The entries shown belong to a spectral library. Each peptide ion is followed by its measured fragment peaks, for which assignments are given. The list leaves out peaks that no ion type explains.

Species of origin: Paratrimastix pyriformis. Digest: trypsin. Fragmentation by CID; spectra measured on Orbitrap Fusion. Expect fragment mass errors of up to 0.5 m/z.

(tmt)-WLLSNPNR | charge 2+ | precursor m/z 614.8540
606.14:100%(parent-H2O^2) 813.57:80%(y7)
843.62:80%(b5) 416.31:52%(b1)
529.32:46%(b2) 700.38:46%(y6)
642.40:36%(b3) 587.30:31%(y5)
729.42:25%(b4) 1054.64:24%(b7)
369.23:18%(y3-NH3) 386.24:16%(y3)
388.29:16%(a1) 815.48:13%(a5)
483.22:9%(y4-NH3) 500.34:8%(y4)
711.53:6%(b4-H2O) 1055.57:5%(b7 13C)
796.49:4%(y7-NH3) 588.35:4%(y5 13C)
272.18:4%(y2-NH3) 175.18:4%(y1)
1026.60:3%(a7) 683.33:3%(y6-NH3)
530.31:2%(b2 13C) 940.60:2%(b6)
387.21:2%(y3 13C) 643.32:2%(b3 13C)
Confidence in the match: very high

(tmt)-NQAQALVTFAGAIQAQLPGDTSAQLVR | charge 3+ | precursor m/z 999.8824
977.98:100%(b17^2) 1043.63:82%(y10)
1044.59:59%(y10 13C) 857.49:26%(b15^2)
701.62:21%(b12^2) 666.25:15%(b11^2)
1156.75:14%(y11) 954.47:12%(b7)
1284.86:12%(y12) 758.00:11%(b13^2)
1157.65:11%(y11 13C) 855.52:8%(b6)
1273.70:7%(b10) 1401.88:7%(b12)
1514.93:7%(b13) 1285.99:5%(y12 13C)
1402.80:5%(b12 13C) 955.35:4%(b7 13C)
1596.88:4%(y15)
Confidence in the match: very high

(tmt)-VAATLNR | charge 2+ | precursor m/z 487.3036
478.58:100%(parent-H2O^2) 645.30:49%(y6)
572.33:32%(b4) 799.44:32%(b6)
329.30:25%(b1) 685.46:24%(b5)
471.31:17%(b3) 175.20:17%(y1)
301.36:14%(a1) 574.26:13%(y5)
400.28:12%(b2) 667.39:11%(b5-H2O)
272.17:9%(y2-NH3) 554.32:9%(b4-H2O)
503.22:5%(y4) 158.14:4%(y1-NH3)
800.48:3%(b6 13C) 385.19:3%(y3-NH3)
771.48:3%(a6) 628.34:3%(y6-NH3)
157.09:2%(y1-H2O) 686.51:2%(b5 13C)
646.34:2%(y6 13C)
Confidence in the match: very high

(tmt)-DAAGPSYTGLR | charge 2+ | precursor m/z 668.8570
992.69:100%(y10) 659.80:64%(parent-H2O^2)
345.26:60%(y3 or b1) 487.43:59%(b3)
850.53:58%(y8) 921.59:44%(y9)
544.26:34%(b4) 416.24:34%(b2)
1049.64:26%(b9) 793.40:25%(y7)
1162.67:24%(b10) 728.37:24%(b6)
891.47:18%(b7) 388.32:14%(a2)
516.27:12%(a4) 710.38:12%(b6-H2O)
459.28:10%(a3) 873.40:10%(b7-H2O)
863.44:9%(a7) 446.32:6%(y4)
1134.67:6%(a10) 328.26:6%(y3-NH3)
609.30:6%(y5) 833.49:4%(y8-NH3)
1031.52:4%(b9-H2O) 1163.75:3%(b10 13C)
700.48:3%(a6) 592.28:3%(y5-NH3)
271.21:3%(y2-NH3) 696.38:3%(y6)
641.49:2%(b5) 794.58:2%(y7 13C)
1144.68:2%(b10-H2O) 545.32:1%(b4 13C)
Confidence in the match: very high

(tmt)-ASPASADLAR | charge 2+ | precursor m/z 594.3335
829.48:100%(b7) 359.27:66%(y3)
800.43:25%(y8) 887.55:21%(y9)
585.29:20%(parent-H2O^2) 388.28:20%(b2)
1013.62:15%(b9) 301.27:13%(b1)
942.55:10%(b8) 175.17:7%(y1)
556.29:7%(b4) 545.25:5%(y5)
643.29:5%(b5) 342.28:4%(y3-NH3)
229.16:3%(y2-NH3) 474.21:3%(y4)
703.46:2%(y7) 801.51:1%(y8 13C)
Confidence in the match: very high

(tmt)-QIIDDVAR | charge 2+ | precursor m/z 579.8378
814.47:100%(b5) 345.30:73%(y3)
699.40:69%(b4) 460.29:63%(y4)
571.12:18%(parent-H2O^2) 801.43:18%(y7)
984.55:17%(b7) 358.18:17%(b1)
471.34:15%(b2) 913.58:12%(b6)
688.48:11%(y6) 175.15:9%(y1)
330.27:7%(a1) 700.46:6%(b4 13C)
461.13:5%(y4 13C) 584.34:4%(b3)
229.18:4%(y2-NH3) 670.37:3%(y6-H2O)
783.38:2%(y7-H2O) 472.32:1%(b2 13C)
Confidence in the match: very high